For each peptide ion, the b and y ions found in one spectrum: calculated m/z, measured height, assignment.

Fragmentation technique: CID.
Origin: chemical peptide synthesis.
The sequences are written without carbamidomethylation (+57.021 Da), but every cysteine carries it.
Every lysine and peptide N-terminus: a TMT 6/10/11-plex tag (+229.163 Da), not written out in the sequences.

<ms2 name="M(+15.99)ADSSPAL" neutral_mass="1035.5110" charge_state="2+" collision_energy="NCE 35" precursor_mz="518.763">
<mz>737.334 300.192 905.424 474.256 387.224 650.302 448.243 563.270 203.139 660.320</mz>
<intensity>1.00 0.78 0.22 0.09 0.08 0.04 0.03 0.03 0.01 0.01</intensity>
<ann>"b(5)" "y(3)" "b(7)" "y(5)" "y(4)" "b(4)" "b(2)" "b(3)" "y(2)" "y(7)"</ann>
</ms2>

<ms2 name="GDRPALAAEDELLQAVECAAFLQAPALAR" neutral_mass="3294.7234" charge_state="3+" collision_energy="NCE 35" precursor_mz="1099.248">
<mz>1385.208 1349.689 1155.583 940.010 1004.531 1229.126 839.510 986.578 1285.668 598.367 726.410 854.957 1417.726 527.330 890.476 1057.615 1288.683 1525.795 790.928 1120.065 613.322 1516.794 1561.313 734.386 1447.763 1128.652 1587.831 1084.546 677.844 1580.848 709.366 1225.637 1469.253 1715.890 402.219 1467.764 1708.907 555.809 1110.610 1354.680 1433.734 1779.944 1879.012 1828.974</mz>
<intensity>1.00 0.83 0.47 0.38 0.36 0.36 0.33 0.32 0.31 0.27 0.27 0.27 0.27 0.26 0.23 0.21 0.19 0.18 0.17 0.17 0.14 0.14 0.13 0.12 0.12 0.11 0.10 0.09 0.07 0.06 0.05 0.05 0.05 0.04 0.03 0.03 0.03 0.02 0.02 0.02 0.02 0.02 0.02 0.01</intensity>
<ann>"b(24)(2+)" "b(23)(2+)" "b(20)(2+)" "b(16)(2+)" "b(17)(2+)" "y(23)(2+)" "y(8)" "y(9)" "y(24)(2+)" "y(6)" "b(5)" "b(14)(2+)" "y(13)" "y(5)" "b(15)(2+)" "y(10)" "y(12)" "b(27)(2+)" "b(13)(2+)" "b(19)(2+)" "b(10)(2+)" "y(14)" "b(28)(2+)" "b(12)(2+)" "y(27)(2+)" "y(11)" "y(15)" "b(18)(2+)" "b(11)(2+)" "b(13)" "y(13)(2+)" "b(10)" "b(26)(2+)" "y(16)" "b(2)" "b(12)" "b(14)" "b(9)(2+)" "b(9)" "b(11)" "b(25)(2+)" "b(15)" "b(16)" "y(17)"</ann>
</ms2>

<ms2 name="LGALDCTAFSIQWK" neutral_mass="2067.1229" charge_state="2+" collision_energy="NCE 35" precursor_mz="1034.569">
<mz>699.424 1369.714 690.414 562.355 890.530 1178.608 376.276 1506.782 960.502 471.313 1484.740 1108.635 584.397 803.498 1725.883 1209.683 1265.640 859.455 400.276 1378.724 1597.825 343.254 1692.862 1037.598 1668.862 834.935 799.416 605.345 685.360 863.445</mz>
<intensity>1.00 0.73 0.50 0.46 0.44 0.39 0.34 0.31 0.30 0.28 0.27 0.26 0.24 0.24 0.24 0.23 0.18 0.16 0.15 0.15 0.15 0.13 0.11 0.05 0.05 0.03 0.02 0.01 0.01 0.01</intensity>
<ann>"b(5)" "y(9)" "y(3)" "y(2)" "y(5)" "b(9)" "y(1)" "b(12)" "b(7)" "b(3)" "y(10)" "y(7)" "b(4)" "y(4)" "y(13)" "y(8)" "b(10)" "b(6)" "b(2)" "b(11)" "y(11)" "b(1)" "b(13)" "y(6)" "y(12)" "y(12)(2+)" "y(11)(2+)" "y(8)(2+)" "y(9)(2+)" "y(13)(2+)"</ann>
</ms2>

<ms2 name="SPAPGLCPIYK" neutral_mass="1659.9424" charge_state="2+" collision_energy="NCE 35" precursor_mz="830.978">
<mz>749.476 1176.665 588.836 1344.755 485.292 909.507 539.339 912.481 317.202 752.450 672.881 376.276 1122.618 540.310 639.366 1285.681 1079.612 1022.591 652.423 1247.702 414.255 455.257 624.355 1009.534</mz>
<intensity>1.00 0.79 0.74 0.53 0.49 0.39 0.36 0.30 0.29 0.29 0.25 0.23 0.13 0.11 0.11 0.10 0.07 0.06 0.05 0.04 0.02 0.02 0.02 0.02</intensity>
<ann>"y(4)" "y(8)" "y(8)(2+)" "y(10)" "b(3)" "y(5)" "y(2)" "b(7)" "b(1)" "b(6)" "y(10)(2+)" "y(1)" "b(9)" "y(7)(2+)" "b(5)" "b(10)" "y(7)" "y(6)" "y(3)" "y(9)" "b(2)" "y(5)(2+)" "y(9)(2+)" "b(8)"</ann>
</ms2>